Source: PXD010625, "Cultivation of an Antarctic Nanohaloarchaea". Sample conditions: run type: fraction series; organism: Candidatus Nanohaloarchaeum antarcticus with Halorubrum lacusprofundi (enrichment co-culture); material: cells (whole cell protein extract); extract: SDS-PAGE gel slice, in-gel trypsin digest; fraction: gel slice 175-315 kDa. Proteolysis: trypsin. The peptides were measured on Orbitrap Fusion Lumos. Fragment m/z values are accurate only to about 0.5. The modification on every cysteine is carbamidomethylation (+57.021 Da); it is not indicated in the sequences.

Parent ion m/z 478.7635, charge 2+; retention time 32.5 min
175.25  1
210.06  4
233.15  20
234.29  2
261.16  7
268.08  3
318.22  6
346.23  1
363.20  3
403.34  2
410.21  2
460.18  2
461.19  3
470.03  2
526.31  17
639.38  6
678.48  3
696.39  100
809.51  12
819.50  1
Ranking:
- FLGLYTSR 0.99
Monoisotopic mass: 955.5127 Da
Error: -0.3 ppm
Matched intensity: 90%
Bond coverage: 6 of 7
Precursor neutral mass: 955.512 Da
Stretches of unproven order: T6-S7
Fragment annotation:
m/z 696.39: y6
m/z 233.15: a2
m/z 526.31: y4
m/z 809.51: y7
m/z 261.16: b2
m/z 639.38: y5
m/z 318.22: b3
m/z 363.20: y3
m/z 678.48: y6-H2O
m/z 175.25: y1
m/z 346.23: y3-NH3